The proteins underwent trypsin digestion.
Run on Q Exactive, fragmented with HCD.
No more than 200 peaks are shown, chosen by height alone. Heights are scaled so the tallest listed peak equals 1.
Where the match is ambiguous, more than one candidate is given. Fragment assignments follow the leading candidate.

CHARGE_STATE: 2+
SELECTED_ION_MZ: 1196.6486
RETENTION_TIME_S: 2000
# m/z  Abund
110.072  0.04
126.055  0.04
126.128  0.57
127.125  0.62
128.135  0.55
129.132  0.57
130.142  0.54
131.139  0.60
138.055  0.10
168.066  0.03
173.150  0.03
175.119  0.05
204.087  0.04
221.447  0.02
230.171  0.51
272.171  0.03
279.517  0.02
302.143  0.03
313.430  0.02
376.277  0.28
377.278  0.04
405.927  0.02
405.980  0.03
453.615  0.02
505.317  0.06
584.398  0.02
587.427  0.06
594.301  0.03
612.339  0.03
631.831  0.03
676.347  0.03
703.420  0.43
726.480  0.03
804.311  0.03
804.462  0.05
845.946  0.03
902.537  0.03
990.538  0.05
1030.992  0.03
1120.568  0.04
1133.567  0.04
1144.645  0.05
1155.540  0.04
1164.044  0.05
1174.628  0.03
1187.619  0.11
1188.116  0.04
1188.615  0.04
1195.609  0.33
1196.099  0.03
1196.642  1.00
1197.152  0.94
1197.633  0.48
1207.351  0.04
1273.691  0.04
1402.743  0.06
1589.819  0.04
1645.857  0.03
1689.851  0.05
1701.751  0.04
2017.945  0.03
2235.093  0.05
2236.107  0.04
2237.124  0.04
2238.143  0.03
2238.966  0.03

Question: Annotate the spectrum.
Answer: precursor++ at 1196.64; precursor++ isotope at 1197.15; reporter at 127.13; reporter at 131.14; reporter at 126.13; reporter at 129.13; reporter at 128.14; reporter at 130.14; intact tag at 230.17; y4 at 703.42; y1 at 376.28; precursor-H2O++ at 1187.62; b1 at 587.43; b8 at 1402.74; y2 at 505.32; y5 at 804.46; y6 at 990.54; b6 at 1144.65; b10 at 1689.85; b7 at 1273.69; precursor-H2O++ 2nd isotope at 1188.62; precursor-H2O++ isotope at 1188.12; y1 isotope at 377.28; b4 at 902.54

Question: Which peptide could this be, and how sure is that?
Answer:
1. (tmt)-K(tmt)GEELEEEWTPTEK(tmt) [almost certain]

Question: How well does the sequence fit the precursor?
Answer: The computed m/z is 1196.6462; the error is therefore +2.0 ppm.

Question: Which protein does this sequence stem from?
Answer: Adipocyte enhancer-binding protein 1 (AEBP1, Q8IUX7), residues 369 to 382.

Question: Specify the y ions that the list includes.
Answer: y1, y2, y4, y5 and y6.

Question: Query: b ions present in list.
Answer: b1, b4, b6, b7, b8 and b10.